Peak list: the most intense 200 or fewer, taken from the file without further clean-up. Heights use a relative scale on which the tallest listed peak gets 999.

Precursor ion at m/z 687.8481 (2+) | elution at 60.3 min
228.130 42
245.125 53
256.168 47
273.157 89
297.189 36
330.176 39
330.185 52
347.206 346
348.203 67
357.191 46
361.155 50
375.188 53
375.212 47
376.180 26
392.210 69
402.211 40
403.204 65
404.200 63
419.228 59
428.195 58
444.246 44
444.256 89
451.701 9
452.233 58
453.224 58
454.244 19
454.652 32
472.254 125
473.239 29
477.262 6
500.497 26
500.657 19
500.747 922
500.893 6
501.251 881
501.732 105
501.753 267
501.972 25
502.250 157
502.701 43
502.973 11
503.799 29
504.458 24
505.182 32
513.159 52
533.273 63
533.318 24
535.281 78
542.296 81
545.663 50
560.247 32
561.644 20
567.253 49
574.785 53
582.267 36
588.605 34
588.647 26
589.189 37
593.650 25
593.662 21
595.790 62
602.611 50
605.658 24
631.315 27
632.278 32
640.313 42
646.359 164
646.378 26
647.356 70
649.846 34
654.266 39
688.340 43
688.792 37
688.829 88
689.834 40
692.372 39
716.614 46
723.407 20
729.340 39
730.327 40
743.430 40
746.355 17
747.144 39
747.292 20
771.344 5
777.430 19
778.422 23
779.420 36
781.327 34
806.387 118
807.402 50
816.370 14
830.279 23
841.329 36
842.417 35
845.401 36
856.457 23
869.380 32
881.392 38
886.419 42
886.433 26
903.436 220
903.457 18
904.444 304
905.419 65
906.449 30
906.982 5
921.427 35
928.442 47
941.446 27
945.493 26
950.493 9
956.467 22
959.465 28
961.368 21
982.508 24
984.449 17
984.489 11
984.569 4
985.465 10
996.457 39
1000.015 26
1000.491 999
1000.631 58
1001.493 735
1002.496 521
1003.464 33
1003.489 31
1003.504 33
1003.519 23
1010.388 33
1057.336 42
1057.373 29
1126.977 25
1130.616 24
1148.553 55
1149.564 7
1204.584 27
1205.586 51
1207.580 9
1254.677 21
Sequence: GLGFPPC[Carbamidomethyl]LGGPFR
Match probability: 0.99
Mods: carbamidomethylation on C7 | Theoretical neutral mass: 1373.6914 Da | Error: -7.1 ppm | Explained intensity: 54% | Peptide ends: one end was not made by the enzyme | Order not shown by the fragments: G1-L2, P11-R13
Peak annotations:
228.130: b3
245.125: int FP
357.191: b4-H2O
402.211: y3-NH3
419.228: y3
444.256: a5
452.233: y8++
454.244: b5-H2O
472.254: b5
500.747: y9++
501.251: y9++ M+1
501.753: y9++ M+2
533.273: y5
582.267: int PPC[Carbamidomethyl]LGG
646.359: y6
729.340: b7
806.387: y7
842.417: b8
886.419: y8-NH3
903.436: y8
956.467: b10
1000.491: y9
1001.493: y9 M+1
1002.496: y9 M+2
1003.504: y9 M+3
1204.584: y11

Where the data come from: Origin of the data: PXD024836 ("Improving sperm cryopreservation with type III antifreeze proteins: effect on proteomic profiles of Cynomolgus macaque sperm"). Recorded for this sample: organism: Macaca fascicularis; material: sperm. Digested with trypsin. Acquisition was done on timsTOF Pro.